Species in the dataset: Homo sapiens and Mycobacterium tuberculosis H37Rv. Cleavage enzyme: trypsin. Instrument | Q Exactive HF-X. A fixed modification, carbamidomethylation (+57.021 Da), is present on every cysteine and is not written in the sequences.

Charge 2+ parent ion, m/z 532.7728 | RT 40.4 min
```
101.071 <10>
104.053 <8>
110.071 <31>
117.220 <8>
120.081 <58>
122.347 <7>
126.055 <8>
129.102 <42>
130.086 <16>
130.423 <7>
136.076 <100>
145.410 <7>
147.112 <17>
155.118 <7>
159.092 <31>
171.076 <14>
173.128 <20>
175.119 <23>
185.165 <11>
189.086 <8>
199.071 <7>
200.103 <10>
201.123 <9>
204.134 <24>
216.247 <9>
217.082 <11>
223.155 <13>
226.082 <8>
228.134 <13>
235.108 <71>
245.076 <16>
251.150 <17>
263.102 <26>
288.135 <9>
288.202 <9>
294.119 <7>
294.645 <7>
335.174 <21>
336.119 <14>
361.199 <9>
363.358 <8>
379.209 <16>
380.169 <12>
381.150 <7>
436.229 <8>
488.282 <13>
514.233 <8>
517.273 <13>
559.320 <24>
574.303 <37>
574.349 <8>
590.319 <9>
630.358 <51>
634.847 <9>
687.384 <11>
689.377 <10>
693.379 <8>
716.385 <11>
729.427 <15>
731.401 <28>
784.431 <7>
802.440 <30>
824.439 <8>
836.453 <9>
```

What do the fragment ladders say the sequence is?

For precursor m/z 532.7728 and charge 2+: neutral mass 1063.531 Da.

Beginning at water plus a proton (19.018), read the y ions from the C-terminus:
y1 175.119: +156.101 = R
y2 288.202: +113.083 = L/I
y4 488.282: +200.080 = tentatively A + E, order unknown
y5 559.320: +71.038 = A
y6 630.358: +71.038 = A
y7 731.401: +101.043 = T
y8 802.440: +71.039 = A
Subtract the last y ion from the whole peptide (MH+): 262.10 = tentatively D + F, or M + M, order unknown

Together the steps give <262.10>ATAA<200.080>LR, with each open stretch written as its mass. L is written for L/I.

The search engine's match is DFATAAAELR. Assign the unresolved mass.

Gap 262.10 -> DF (262.095)
Gap 200.080 -> AE (200.080)
The peptide's calculated mass is 1063.530 Da.

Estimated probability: 99%
Peaks accounted for: [(120.081, "Imm-F"), (175.119, "y1"), (235.108, "a2"), (263.102, "b2"), (288.202, "y2"), (488.282, "y4"), (559.320, "y5"), (630.358, "y6"), (731.401, "y7"), (784.431, "y8-H2O"), (802.440, "y8")]